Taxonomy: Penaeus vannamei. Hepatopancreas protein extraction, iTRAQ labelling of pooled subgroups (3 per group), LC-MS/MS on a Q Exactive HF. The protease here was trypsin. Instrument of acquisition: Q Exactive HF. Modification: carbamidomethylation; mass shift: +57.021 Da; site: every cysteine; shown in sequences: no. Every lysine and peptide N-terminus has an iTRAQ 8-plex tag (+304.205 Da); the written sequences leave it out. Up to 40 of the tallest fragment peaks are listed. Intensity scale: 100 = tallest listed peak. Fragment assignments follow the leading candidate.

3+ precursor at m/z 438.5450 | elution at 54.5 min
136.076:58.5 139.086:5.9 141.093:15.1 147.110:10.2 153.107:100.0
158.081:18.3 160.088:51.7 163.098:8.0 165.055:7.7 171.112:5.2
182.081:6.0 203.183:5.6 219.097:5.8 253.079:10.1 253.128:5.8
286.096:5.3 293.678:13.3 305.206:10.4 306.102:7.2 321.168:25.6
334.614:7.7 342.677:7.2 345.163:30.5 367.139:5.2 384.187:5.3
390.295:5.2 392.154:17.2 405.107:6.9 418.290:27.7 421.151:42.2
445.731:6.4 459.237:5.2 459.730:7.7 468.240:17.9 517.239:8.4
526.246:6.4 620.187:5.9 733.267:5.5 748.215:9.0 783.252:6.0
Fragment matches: none made
Rank 1: unidentified